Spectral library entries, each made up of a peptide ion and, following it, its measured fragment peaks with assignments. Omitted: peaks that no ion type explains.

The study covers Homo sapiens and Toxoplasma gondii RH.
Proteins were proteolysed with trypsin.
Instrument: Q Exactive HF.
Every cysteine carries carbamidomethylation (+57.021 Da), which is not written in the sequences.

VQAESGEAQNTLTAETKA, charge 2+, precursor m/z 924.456
-----
228.135 ... 20 "b2"
299.172 ... 12 "b3"
319.198 ... 7 "y3"
430.231 ... 7 "y4-18"
448.242 ... 7 "y4"
519.280 ... 17 "y5"
620.327 ... 32 "y6"
733.411 ... 16 "y7"
772.348 ... 8 "b8"
834.459 ... 17 "y8"
948.502 ... 34 "y9"
1076.560 ... 29 "y10"
1147.595 ... 69 "y11"
1333.662 ... 52 "y13"
1420.693 ... 93 "y14"
1531.725 ... 17 "y15-18"
1549.738 ... 33 "y15"
1620.774 ... 100 "y16"
-----
Reliability: almost certain, 99%

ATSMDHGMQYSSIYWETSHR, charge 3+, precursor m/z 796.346
-----
399.210 ... 7 "y3"
500.256 ... 17 "y4"
611.291 ... 6 "y5-18"
629.301 ... 28 "y5"
815.377 ... 41 "y6"
831.313 ... 9 "b8"
959.368 ... 35 "b9"
978.443 ... 100 "y7"
1091.526 ... 18 "y8"
1178.561 ... 25 "y9"
1265.594 ... 15 "y10"
1278.486 ... 40 "b12-18"
1296.499 ... 15 "b12"
1391.567 ... 13 "b13-18"
1409.583 ... 12 "b13"
-----
Reliability: almost certain, 99%

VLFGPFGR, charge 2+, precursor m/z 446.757
-----
120.081 ... 8 "immonium F"
175.119 ... 5 "y1"
185.165 ... 9 "a2"
213.160 ... 3 "b2"
379.208 ... 2 "y3"
459.235 ... 3 "y4-17"
476.262 ... 9 "y4"
516.258 ... 5 "y5-17"
533.284 ... 34 "y5"
663.332 ... 7 "y6-17"
680.352 ... 100 "y6"
793.434 ... 17 "y7"
-----
Reliability: almost certain, 99%

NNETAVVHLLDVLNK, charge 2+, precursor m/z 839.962
-----
229.094 ... 19 "b2"
261.156 ... 19 "y2"
473.309 ... 17 "y4"
512.211 ... 22 "b5-18"
588.333 ... 16 "y5"
629.296 ... 18 "b6"
701.416 ... 30 "y6"
814.495 ... 37 "y7"
865.423 ... 51 "b8"
951.565 ... 100 "y8"
978.508 ... 52 "b9"
1050.629 ... 91 "y9"
1149.695 ... 26 "y10"
1206.616 ... 78 "b11"
1220.739 ... 70 "y11"
1305.666 ... 32 "b12"
1321.770 ... 79 "y12"
-----
Reliability: almost certain, 99%

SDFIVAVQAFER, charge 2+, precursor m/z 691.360
-----
120.081 ... 6 "immonium F"
350.136 ... 13 "b3"
463.221 ... 4 "b4"
522.264 ... 5 "y4"
633.315 ... 5 "b6"
650.325 ... 14 "y5"
749.396 ... 26 "y6"
820.434 ... 72 "y7"
919.501 ... 100 "y8"
931.477 ... 7 "b9"
1032.579 ... 25 "y9"
-----
Reliability: almost certain, 99%